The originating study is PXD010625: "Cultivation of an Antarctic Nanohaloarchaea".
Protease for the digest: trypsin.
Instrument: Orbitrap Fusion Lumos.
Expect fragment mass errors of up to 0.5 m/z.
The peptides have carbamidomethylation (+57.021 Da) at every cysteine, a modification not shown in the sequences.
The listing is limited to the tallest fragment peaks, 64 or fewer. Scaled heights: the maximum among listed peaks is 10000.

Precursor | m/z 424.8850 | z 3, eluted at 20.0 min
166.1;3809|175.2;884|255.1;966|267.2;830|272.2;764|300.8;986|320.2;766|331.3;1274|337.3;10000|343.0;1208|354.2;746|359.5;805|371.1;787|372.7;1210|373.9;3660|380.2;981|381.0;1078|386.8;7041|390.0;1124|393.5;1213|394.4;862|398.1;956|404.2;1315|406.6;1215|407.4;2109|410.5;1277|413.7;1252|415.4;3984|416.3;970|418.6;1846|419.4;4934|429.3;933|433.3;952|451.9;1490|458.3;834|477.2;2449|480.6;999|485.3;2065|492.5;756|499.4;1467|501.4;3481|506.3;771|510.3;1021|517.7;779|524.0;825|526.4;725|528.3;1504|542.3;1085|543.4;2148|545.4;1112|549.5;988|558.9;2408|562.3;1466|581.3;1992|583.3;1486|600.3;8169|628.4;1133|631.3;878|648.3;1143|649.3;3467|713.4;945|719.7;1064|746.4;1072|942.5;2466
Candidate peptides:
1. DRVNDLNDRR (0.99)
Mods: none; Chemical formula: C49H85N21O19; Calculated monoisotopic mass: 1271.6331 Da; Mass error: +0.1 ppm; Cleavages seen: 8 of 9; Observed mass: 1271.633 Da
Explained peaks:
  166.1 y2^2
  175.2 y1
  255.1 b2-NH3
  272.2 b2
  300.8 b5^2
  331.3 y2
  337.3 y5^2
  354.2 b3-NH3
  371.1 b3
  386.8 y9^3
  451.9 y7^2
  485.3 b4
  492.5 y8-H2O^2
  501.4 y8^2
  542.3 y4-H2O
  543.4 y4-NH3
  600.3 b5
  713.4 b6
  942.5 b8